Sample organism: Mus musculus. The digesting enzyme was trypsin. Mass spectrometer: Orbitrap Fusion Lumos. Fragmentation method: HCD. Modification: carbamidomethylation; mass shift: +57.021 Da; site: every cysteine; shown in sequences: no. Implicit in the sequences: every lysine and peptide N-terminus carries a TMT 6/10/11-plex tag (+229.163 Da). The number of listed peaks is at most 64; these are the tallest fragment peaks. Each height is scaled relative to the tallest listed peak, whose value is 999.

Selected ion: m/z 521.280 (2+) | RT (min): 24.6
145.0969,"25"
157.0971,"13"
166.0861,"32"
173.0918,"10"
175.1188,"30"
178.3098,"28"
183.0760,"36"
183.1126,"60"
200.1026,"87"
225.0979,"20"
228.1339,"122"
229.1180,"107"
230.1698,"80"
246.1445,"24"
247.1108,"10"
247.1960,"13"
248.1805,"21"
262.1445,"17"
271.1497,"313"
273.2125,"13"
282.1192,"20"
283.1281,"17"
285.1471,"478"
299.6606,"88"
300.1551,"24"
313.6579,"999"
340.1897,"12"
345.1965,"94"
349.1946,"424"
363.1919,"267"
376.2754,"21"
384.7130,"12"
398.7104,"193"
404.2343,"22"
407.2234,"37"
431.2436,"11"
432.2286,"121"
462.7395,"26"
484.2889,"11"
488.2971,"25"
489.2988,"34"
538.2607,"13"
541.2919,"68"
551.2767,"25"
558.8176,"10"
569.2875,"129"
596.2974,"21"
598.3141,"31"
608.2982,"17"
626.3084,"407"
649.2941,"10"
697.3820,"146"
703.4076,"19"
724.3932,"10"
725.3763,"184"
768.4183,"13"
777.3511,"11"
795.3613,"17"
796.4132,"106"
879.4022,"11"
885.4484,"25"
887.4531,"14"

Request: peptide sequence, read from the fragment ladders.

The precursor's neutral mass is 1040.545 Da, given m/z 521.280 and charge 2+.

Here is the b series, read from the N-terminus and starting from a proton (1.007):
b1 345.1965: +344.1892 = D with the terminal +229.16
b2 432.2286: +87.0321 = S
b3 569.2875: +137.0589 = H
b4 626.3084: +57.0209 = G
b5 725.3763: +99.0679 = V
b6 796.4132: +71.0369 = A
Spacing between the final b ion and MH+ minus water: 227.13 = a mass that would fit A + R, or L/I + N, or Q + V

These steps get as far as DSHGVA(227.13 Da), leaving the gaps open.

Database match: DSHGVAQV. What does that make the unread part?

QV weighs 227.127, for the gap of 227.13.
Its calculated mass is 1040.545 Da, and the precursor gives 1040.545.

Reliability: 0.99
Fragment assignments: 157.10: internal GV, 200.10: internal AQ, 225.10: internal SH, 228.13: y2-18, 229.12: y2-17, 230.17: whole tag, 246.14: y2, 282.12: internal SHG, 300.16: y3-17, 313.66: b4^2, 345.20: b1, 363.19: b5^2, 398.71: b6^2, 404.23: a2, 432.23: b2, 462.74: b7^2, 541.29: a3, 551.28: b3-18, 569.29: b3, 598.31: a4, 608.30: b4-18, 626.31: b4, 697.38: a5, 725.38: b5, 768.42: a6, 796.41: b6